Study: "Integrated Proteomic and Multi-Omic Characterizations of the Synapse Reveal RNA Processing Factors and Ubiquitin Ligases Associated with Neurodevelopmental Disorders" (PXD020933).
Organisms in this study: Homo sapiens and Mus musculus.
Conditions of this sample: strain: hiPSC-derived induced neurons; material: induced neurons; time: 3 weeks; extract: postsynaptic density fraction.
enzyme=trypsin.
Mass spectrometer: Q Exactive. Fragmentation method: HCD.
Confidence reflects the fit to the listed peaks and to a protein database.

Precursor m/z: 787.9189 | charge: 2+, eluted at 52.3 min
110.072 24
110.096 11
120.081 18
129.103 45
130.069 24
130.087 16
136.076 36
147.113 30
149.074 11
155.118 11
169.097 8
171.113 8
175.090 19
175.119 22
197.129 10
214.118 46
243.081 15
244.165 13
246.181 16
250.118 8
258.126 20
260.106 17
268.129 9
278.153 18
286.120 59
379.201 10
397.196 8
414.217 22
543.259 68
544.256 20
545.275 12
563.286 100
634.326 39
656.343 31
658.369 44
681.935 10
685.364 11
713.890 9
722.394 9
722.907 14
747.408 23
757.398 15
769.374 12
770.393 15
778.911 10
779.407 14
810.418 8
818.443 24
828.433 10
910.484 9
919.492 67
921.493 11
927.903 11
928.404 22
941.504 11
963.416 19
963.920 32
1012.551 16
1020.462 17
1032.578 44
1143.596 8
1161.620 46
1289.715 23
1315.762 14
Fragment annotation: 147.113 (y1 +K), 278.153 (y2 +M), 379.201 (y3 +T), 563.286 (y5 +PS), 634.326 (y6 +A), 747.408 (y7 +L), 818.443 (y8 +A), 919.492 (y9 +T), 1032.578 (y10 +I), 1161.620 (y11 +E), 1289.715 (y12 +K), 286.120 (b2 +(+26)-MQ), 414.217 (b3 +K), 543.259 (b4 +E), 656.343 (b5 +I), 757.398 (b6 +T), 828.433 (b7 +A), 1012.551 (b9 +LA), 129.103 (y1-H2O), 130.087 (y1-NH3), 545.275 (y5-H2O), 810.418 (b7-H2O), 130.069 (a1), 258.126 (a2), 778.911 (p-H2O++), 779.407 (p-NH3++), 169.097 (int AP)
Possible peptides:
  (+26)-MQKEITALAPSTMK, probability 0.85
Mods: an acetaldehyde adduct on the N-terminus
Precursor error: +1.6 ppm
Intensity explained: 57%
Bond coverage: 11 of 13